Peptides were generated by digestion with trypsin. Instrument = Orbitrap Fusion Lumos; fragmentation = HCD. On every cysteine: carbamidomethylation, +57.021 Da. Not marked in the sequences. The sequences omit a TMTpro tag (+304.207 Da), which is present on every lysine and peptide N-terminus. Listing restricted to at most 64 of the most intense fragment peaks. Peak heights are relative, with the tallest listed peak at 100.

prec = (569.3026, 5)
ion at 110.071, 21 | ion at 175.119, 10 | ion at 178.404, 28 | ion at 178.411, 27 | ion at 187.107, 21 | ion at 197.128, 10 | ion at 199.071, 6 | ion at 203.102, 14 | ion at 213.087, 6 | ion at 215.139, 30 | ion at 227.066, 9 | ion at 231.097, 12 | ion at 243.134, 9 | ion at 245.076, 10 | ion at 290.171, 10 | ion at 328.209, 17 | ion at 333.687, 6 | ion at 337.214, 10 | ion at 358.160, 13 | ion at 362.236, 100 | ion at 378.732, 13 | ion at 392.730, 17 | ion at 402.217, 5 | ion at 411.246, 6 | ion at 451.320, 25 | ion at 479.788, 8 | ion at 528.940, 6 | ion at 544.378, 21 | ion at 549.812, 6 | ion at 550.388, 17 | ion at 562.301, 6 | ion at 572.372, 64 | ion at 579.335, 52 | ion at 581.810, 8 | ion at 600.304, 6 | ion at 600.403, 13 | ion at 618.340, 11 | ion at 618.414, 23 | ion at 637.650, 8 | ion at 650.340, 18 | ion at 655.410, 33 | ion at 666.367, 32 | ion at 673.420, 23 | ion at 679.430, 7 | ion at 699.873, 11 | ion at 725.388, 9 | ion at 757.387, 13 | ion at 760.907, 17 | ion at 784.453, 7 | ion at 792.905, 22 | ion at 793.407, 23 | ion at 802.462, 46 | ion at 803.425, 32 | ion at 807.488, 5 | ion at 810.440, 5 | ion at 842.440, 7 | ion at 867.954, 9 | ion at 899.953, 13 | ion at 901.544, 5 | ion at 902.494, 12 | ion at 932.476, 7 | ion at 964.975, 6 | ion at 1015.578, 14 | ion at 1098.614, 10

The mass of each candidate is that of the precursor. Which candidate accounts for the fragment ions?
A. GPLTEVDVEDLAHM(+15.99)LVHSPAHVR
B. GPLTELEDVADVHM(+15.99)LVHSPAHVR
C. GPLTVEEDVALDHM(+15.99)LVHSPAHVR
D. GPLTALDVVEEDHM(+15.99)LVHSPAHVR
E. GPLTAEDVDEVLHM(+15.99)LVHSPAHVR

B. Matching the b and y ions to the spectrum gives 17 for A, 23 for B, 16 for C, 15 for D and 15 for E.

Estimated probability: 99%
Identified fragments: 110.071 Imm-H, 175.119 y1, 197.128 internal LT-H2O, 203.102 internal TE-CO, 213.087 internal TE-H2O, 215.139 internal LT, 227.066 internal ED-H2O, 231.097 internal TE, 243.134 internal EL, 245.076 internal ED, 290.171 y5(2+), 333.687 y6(2+), 358.160 internal LED, 362.236 b1, 402.217 y7(2+), 411.246 y3, 528.940 y14(3+), 544.378 a3, 549.812 y10-CH4SO(2+), 572.372 b3, 579.335 y5, 581.810 y10(2+), 600.304 y16(3+), 618.340 y11-CH4SO(2+), 650.340 y11(2+), 655.410 b4-H2O, 666.367 y6, 673.420 b4, 699.873 y12(2+), 725.388 y13-CH4SO(2+), 757.387 y13(2+), 760.907 y14-CH4SO(2+), 784.453 b5-H2O, 792.905 y14(2+), 793.407 y14(2+) iso1, 802.462 b5, 803.425 y7, 810.440 y15-CH4SO(2+), 842.440 y15(2+), 867.954 y16-CH4SO(2+), 899.953 y16(2+), 902.494 y8, 1015.578 y9, 1098.614 y10-CH4SO